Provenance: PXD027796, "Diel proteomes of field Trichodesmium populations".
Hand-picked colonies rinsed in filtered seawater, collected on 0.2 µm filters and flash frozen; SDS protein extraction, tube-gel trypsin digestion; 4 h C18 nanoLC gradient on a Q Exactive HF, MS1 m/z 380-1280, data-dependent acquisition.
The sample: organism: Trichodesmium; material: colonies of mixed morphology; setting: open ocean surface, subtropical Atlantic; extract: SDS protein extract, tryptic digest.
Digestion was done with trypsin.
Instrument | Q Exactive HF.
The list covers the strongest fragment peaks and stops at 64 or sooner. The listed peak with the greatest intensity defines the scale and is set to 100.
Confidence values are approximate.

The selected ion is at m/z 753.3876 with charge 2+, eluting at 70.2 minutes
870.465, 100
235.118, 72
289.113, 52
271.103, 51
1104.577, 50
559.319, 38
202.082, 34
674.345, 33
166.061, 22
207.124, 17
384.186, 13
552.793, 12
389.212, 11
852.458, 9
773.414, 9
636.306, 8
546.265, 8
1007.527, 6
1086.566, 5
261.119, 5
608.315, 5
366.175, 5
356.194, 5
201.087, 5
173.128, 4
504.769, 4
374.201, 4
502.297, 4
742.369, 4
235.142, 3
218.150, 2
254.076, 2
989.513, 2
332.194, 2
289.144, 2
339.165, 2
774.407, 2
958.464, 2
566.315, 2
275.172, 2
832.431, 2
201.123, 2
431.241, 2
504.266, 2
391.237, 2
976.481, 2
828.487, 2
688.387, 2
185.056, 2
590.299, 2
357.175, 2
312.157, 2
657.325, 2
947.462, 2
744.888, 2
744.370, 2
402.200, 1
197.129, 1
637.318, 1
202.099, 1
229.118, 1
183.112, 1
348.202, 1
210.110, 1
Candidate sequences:
- SNSIPHPIDGVGGGAK: very high, 99%
Chemical formula: C64H104N20O22
Precursor error: -1.8 ppm
Backbone bonds with an ion: 10 of 15
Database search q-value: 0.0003
Observed mass: 1504.761 Da
Residues whose order the peaks leave open: S1-N2, I8-V11, A15-K16
Fragment ions: {"b_2-NH3": 185.056, "y_2-NH3": 201.123, "b_2": 202.082, "internal PH-CO": 207.124, "y_2": 218.150, "internal ID": 229.118, "internal PH": 235.118, "a_3": 261.119, "b_3-H2O": 271.103, "y_3": 275.172, "b_3": 289.113, "y_4": 332.194, "internal IPH": 348.202, "a_4": 374.201, "b_4-H2O": 384.186, "y_5": 389.212, "b_4": 402.200, "y_11(2+)": 504.266, "y_12(2+)": 552.793, "a_6": 608.315, "b_6": 636.306, "y_9": 773.414, "y_10-H2O": 852.458, "y_10": 870.465, "y_11-H2O": 989.513, "y_11": 1007.527, "y_12-H2O": 1086.566, "y_12": 1104.577}